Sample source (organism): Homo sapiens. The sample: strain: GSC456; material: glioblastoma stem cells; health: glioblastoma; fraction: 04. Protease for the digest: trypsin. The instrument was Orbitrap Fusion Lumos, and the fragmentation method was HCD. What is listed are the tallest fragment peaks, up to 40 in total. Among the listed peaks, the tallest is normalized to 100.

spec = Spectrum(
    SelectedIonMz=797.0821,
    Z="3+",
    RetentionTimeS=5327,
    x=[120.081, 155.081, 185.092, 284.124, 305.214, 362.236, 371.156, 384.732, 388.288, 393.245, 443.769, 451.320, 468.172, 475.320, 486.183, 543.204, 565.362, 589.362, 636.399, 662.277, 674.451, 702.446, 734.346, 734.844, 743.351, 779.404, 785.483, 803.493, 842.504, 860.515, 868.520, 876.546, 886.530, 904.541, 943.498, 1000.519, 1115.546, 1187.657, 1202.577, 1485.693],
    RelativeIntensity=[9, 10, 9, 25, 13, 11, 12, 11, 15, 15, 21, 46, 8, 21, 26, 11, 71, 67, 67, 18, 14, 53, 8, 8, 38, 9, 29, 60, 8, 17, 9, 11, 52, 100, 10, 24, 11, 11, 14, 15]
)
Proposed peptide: [TMTpro]-GLNLTTPGESDGFC[Carbamidomethyl]ANK[TMTpro]
Match probability: 99%
Bond coverage: 13 of 16 | Protein match: Coronin-7 (CORO7, P57737) | Location: 492-508 | Species: Homo sapiens | Measured neutral mass: 2388.224 Da | Residues the ladder does not order: P7-E9, F13-C14
Peaks accounted for: 904.541 -> b6, 565.362 -> y2, 636.399 -> y3, 589.362 -> b3, 803.493 -> b5, 702.446 -> b4, 886.530 -> b6-H2O, 451.320 -> y1, 743.351 -> y11^2, 785.483 -> b5-H2O, 486.183 -> PGESD internal, 284.124 -> PGE internal, 1000.519 -> y6, 475.320 -> b2, 1485.693 -> y11, 674.451 -> a4, 1202.577 -> y8, 305.214 -> intact tag, 371.156 -> PGES internal, 543.204 -> PGESDG internal, 1115.546 -> y7, 876.546 -> a6, 1187.657 -> b9, 362.236 -> b1, 155.081 -> PG internal, 943.498 -> y5, 120.081 -> imm(F), 779.404 -> y4-NH3, 734.844 -> y11-NH3^2, 734.346 -> y11-H2O^2